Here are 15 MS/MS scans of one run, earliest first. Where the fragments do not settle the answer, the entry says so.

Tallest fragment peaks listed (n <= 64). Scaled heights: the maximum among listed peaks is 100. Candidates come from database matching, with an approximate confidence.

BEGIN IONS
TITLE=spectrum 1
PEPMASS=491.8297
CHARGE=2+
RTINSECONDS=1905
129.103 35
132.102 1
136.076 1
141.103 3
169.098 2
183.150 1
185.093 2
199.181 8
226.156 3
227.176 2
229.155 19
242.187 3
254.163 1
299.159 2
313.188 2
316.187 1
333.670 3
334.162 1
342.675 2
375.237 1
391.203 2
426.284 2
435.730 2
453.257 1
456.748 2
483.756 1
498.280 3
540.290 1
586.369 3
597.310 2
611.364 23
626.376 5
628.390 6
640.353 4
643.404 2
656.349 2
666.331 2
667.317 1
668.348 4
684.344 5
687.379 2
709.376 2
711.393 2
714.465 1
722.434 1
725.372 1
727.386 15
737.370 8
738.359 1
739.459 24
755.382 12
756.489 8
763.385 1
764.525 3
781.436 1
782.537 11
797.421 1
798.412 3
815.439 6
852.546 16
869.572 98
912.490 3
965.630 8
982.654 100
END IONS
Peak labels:
132.102 y1
375.237 y3
628.390 y5
756.489 y6
869.572 y7
227.176 b2
764.525 b6
426.284 b7++
611.364 y5-NH3
739.459 y6-NH3
852.546 y7-NH3
199.181 a2
982.654 prec
Top candidate: ILKPRRSL
Estimated confidence: 0.95
Likely also present: APQRSQSPL (2+, m/z 492.27): b2 169.098, y2 229.155, y3 316.187, b4 453.257, b5 540.290, b6 668.348, y6 687.379, b7 755.382, y7 815.439, y8 912.490

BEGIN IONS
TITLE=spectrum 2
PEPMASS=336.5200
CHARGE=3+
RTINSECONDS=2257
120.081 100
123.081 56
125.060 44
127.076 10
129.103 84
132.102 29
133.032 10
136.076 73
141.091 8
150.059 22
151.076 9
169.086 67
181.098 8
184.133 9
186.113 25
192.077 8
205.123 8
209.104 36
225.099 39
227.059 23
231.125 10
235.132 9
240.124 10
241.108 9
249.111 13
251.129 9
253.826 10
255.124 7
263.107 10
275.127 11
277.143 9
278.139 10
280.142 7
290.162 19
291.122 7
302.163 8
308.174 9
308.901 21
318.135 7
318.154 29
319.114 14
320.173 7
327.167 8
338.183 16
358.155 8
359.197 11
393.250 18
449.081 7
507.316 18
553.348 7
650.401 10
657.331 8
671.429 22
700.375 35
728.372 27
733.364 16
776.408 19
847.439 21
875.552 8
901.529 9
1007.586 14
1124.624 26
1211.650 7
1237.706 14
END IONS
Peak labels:
150.059 y1
358.155 y3
225.099 b2
338.183 b3
650.401 b6
320.173 b3-H2O
Top candidate: HSLLKAHAM
Estimated confidence: 0.65

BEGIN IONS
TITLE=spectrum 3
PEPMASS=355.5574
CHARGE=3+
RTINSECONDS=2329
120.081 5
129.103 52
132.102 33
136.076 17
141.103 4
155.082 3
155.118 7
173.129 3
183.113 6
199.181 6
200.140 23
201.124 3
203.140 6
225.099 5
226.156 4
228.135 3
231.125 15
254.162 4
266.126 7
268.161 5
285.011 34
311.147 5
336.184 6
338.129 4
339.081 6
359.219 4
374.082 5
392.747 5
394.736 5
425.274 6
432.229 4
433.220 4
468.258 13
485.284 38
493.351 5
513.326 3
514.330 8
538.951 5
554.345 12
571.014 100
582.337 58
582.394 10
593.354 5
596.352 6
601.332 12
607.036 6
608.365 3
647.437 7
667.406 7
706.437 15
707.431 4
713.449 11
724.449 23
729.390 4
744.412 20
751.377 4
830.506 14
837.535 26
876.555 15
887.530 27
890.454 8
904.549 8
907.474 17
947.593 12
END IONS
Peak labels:
132.102 y1
203.140 y2
468.258 y4
596.352 y5
724.449 y6
837.535 y7
228.135 b2
226.156 b4-H2O++
200.140 a2
Top candidate: NLLKKHQAL
Estimated confidence: 0.98

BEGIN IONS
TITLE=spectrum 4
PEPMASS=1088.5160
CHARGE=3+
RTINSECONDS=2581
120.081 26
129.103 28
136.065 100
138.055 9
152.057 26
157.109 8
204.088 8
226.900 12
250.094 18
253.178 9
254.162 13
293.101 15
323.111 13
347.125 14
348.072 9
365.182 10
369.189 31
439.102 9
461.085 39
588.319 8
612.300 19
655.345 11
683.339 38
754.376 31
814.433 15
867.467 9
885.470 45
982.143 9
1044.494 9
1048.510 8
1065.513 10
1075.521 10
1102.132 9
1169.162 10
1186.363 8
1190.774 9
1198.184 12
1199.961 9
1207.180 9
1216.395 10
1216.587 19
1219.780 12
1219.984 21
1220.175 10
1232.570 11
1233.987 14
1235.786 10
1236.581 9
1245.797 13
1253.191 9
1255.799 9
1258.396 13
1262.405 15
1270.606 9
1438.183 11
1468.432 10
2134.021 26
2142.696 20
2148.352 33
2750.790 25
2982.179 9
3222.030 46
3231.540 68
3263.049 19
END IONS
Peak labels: none
Top candidate: none found

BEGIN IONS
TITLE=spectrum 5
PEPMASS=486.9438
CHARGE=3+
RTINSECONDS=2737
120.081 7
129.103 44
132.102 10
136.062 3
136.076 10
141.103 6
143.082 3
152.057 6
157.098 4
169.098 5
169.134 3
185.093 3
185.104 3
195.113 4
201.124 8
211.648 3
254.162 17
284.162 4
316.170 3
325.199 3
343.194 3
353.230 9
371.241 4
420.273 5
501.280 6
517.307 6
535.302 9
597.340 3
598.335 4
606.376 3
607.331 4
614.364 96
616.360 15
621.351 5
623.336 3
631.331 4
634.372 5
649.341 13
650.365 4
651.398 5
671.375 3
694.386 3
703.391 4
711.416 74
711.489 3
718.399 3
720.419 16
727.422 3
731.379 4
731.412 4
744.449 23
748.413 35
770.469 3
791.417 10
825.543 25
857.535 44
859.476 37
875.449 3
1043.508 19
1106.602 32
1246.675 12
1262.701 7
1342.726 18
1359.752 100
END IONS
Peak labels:
132.102 y1
517.307 y5
614.364 y6
711.416 y7
1106.602 y11
1262.701 y12
1359.752 y13
353.230 b3
634.372 b6
748.413 b7
597.340 y6-NH3
694.386 y7-NH3
623.336 y12-NH3++
1342.726 y13-NH3
671.375 y13-H2O++
616.360 b6-H2O
731.379 b7-NH3
169.134 a2
606.376 a6
720.419 a7
141.103 int(PA-CO)
157.098 int(PS-CO)
169.098 int(PA)
185.093 int(PS)
195.113 int(PP)
254.162 int(PR)
325.199 int(PAR)
535.302 int(PRPPS)
649.341 int(PRPPSN)
Top candidate: VPRPPSNPPARGTL
Estimated confidence: 0.98

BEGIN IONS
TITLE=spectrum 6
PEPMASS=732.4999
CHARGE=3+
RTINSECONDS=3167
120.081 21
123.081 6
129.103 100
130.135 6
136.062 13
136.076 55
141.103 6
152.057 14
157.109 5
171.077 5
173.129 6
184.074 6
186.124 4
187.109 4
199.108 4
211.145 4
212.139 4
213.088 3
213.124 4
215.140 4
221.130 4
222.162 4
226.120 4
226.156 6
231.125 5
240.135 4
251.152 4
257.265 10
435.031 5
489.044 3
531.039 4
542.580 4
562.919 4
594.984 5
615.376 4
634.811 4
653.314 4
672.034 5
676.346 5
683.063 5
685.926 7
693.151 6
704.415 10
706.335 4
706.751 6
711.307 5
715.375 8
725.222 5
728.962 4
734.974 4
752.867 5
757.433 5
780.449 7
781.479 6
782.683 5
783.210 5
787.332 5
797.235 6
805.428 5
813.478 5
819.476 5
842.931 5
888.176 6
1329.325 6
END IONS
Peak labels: none
Top candidate: unidentified

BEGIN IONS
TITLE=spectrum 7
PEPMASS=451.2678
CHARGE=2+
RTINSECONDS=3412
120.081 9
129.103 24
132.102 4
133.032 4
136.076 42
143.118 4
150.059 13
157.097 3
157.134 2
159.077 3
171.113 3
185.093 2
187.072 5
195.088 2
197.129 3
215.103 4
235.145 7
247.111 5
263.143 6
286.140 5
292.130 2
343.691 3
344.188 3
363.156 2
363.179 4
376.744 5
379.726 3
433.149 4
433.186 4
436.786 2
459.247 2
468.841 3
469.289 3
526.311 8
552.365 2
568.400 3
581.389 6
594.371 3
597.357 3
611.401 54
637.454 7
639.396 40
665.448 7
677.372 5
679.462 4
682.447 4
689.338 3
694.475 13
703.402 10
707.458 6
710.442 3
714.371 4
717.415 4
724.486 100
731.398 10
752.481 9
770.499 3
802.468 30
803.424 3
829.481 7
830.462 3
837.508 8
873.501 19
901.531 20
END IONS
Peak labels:
150.059 y1
263.143 y2
185.093 b2
469.289 b4
526.311 b5
639.396 b6
752.481 b7
376.744 b7++
157.097 a2
611.401 a6
724.486 a7
901.531 prec
Top candidate: SPRKGLLM
Estimated confidence: 0.85

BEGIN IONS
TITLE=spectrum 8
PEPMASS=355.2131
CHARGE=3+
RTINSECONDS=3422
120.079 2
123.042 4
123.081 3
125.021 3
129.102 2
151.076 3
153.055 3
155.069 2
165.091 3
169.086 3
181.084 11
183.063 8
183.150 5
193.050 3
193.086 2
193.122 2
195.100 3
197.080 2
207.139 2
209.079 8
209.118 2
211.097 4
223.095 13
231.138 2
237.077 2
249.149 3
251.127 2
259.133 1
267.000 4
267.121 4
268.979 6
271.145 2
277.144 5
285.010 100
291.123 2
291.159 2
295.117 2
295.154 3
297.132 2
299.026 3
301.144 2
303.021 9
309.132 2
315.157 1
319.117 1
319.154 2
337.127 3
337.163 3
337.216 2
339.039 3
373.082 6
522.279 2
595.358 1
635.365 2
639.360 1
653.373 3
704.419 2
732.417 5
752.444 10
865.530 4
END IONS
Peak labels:
653.373 y5
752.444 y6
865.530 y7
635.365 y5-H2O
Top candidate: TPIVERHVL
Estimated confidence: 0.65

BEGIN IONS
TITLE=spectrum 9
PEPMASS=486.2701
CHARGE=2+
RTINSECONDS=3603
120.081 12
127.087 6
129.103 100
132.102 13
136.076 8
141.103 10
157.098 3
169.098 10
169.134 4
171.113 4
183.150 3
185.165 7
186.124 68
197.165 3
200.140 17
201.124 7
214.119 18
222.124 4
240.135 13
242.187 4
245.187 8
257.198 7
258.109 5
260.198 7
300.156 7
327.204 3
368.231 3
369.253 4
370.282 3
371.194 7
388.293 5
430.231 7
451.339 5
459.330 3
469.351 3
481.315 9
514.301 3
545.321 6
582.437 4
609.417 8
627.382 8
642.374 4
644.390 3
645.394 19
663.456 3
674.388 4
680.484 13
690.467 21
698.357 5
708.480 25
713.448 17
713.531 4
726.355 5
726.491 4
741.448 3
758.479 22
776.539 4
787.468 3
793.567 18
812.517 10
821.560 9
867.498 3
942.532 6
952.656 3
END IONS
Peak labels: none
Top candidate: no reliable match

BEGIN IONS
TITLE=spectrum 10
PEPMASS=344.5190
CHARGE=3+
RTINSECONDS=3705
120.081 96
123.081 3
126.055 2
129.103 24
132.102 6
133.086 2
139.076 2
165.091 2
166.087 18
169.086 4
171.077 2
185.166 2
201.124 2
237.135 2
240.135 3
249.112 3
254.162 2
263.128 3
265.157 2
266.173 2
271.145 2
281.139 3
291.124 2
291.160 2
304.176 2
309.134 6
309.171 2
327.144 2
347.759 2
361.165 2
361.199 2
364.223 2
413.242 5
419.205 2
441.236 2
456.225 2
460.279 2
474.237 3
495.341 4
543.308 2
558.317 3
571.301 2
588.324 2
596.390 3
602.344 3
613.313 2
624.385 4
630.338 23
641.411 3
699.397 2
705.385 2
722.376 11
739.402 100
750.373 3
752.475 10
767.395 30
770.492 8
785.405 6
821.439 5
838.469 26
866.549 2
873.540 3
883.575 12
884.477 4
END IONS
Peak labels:
166.087 y1
265.157 y2
558.317 y4
705.385 y5
474.237 b4
630.338 b5
767.395 b6
456.225 b4-H2O
613.313 b5-NH3
750.373 b6-NH3
171.077 a2
602.344 a5
739.402 a6
441.236 int(FRH)
120.081 immonium F
Top candidate: [Gln->pyro-Glu]-QSKFRHVF
Estimated confidence: 0.85

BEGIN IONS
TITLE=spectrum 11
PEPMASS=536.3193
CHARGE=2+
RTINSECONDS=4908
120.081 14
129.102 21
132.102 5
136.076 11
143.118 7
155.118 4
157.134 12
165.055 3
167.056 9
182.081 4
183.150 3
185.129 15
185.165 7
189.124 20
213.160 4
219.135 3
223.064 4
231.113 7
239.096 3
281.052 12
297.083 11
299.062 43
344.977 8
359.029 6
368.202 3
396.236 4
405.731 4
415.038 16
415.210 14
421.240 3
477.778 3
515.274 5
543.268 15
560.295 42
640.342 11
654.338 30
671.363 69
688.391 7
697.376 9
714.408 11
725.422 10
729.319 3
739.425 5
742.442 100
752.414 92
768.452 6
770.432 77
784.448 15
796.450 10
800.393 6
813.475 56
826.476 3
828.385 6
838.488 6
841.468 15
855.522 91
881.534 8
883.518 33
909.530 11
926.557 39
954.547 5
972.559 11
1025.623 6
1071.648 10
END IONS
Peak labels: none
Top candidate: unassigned

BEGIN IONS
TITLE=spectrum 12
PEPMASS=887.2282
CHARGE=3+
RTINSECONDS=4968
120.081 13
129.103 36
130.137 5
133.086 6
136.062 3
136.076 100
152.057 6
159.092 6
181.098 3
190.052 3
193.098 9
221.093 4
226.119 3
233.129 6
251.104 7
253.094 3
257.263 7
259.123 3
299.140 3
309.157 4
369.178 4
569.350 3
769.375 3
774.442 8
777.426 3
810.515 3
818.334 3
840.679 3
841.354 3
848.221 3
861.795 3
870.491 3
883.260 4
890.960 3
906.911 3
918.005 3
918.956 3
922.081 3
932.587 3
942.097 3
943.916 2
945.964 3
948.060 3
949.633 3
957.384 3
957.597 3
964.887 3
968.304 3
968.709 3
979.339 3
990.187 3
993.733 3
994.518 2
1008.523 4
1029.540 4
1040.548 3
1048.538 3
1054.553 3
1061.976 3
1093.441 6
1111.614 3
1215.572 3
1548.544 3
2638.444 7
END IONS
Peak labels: none
Top candidate: unidentified

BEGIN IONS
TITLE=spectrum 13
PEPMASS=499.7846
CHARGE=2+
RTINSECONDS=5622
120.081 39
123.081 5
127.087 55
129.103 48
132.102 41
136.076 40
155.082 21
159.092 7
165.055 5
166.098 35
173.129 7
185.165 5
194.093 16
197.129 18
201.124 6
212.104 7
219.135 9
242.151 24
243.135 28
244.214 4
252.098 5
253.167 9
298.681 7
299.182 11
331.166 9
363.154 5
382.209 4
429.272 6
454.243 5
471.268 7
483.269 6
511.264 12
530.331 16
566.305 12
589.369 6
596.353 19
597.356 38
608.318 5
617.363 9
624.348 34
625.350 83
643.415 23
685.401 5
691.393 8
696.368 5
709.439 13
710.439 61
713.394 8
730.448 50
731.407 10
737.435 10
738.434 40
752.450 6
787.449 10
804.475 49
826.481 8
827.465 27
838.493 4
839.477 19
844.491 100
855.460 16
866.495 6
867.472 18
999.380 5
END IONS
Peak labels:
132.102 y1
530.331 y4
643.415 y5
730.448 y6
844.491 y7
155.082 b2
738.434 b7
867.472 b8
243.135 y2-H2O
826.481 y7-H2O
827.465 y7-NH3
252.098 b3-NH3
608.318 b6-NH3
127.087 a2
839.477 a8
173.129 int(SL-CO)
201.124 int(SL)
212.104 int(PN)
471.268 int(NSLR)
Top candidate: GPNSLRLEI
Estimated confidence: 0.99

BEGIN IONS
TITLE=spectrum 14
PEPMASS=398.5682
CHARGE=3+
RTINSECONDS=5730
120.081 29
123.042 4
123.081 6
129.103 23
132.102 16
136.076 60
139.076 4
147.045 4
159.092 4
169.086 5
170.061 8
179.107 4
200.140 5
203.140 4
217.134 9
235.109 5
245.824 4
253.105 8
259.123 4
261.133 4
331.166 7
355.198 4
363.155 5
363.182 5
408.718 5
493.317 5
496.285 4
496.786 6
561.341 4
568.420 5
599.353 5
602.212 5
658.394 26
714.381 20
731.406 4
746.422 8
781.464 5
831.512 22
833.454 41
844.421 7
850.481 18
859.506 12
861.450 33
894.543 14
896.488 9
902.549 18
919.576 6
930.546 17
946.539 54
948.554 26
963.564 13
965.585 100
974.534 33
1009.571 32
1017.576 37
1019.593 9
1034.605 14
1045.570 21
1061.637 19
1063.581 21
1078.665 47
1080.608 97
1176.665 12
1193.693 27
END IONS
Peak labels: none
Top candidate: no confident match

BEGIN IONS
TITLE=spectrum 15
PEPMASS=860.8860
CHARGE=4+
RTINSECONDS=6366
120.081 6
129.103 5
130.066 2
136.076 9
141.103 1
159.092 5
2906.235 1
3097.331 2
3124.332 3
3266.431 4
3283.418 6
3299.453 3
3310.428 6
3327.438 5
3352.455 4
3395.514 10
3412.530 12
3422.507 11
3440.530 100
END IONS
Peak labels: none
Top candidate: unidentified

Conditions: Organism: Homo sapiens. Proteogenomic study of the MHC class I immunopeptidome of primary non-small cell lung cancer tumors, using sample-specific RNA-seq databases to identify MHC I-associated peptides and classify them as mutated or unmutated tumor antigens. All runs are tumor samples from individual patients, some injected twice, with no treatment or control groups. Recorded for this sample: material: lung tumor tissue; clinical group: non-small cell lung carcinoma; extract: MHC class I immunoprecipitation (W6/32), eluted peptides. No digest: the peptides were measured without adding a protease. MS instrument: orbitrap.